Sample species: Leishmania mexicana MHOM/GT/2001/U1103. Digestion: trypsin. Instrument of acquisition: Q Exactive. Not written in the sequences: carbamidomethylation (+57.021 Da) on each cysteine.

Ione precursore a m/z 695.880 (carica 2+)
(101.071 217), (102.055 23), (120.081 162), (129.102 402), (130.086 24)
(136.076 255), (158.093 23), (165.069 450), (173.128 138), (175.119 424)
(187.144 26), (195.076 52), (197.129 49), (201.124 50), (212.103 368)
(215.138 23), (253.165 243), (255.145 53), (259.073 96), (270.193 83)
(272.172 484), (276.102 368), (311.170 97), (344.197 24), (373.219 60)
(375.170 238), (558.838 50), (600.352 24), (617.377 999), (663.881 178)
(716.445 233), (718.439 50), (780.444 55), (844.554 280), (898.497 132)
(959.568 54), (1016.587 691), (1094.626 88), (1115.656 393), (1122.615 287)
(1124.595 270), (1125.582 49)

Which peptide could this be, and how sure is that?
M[Oxidation]QVGDKVPVFVR - 99%

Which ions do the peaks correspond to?
- 101.071: immonium Q
- 120.081: immonium F
- 158.093: y1-NH3
- 175.119: y1
- 197.129: int(VP)
- 212.103: b2-CH4SO
- 259.073: b2-NH3
- 276.102: b2
- 311.170: b3-CH4SO
- 344.197: int(PVF)
- 375.170: b3
- 600.352: y5-NH3
- 617.377: y5
- 663.881: parent-CH4SO++
- 716.445: y6
- 959.568: y8
- 1016.587: y9
- 1115.656: y10

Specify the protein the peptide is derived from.
NADPH--hemoprotein reductase (LMXM_28_1240, E9AZU3), residues 467 to 478.

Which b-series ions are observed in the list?
b2 and b3.

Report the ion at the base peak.
m/z 617.377: y5, the last 5 residues (PVFVR), charge 1+.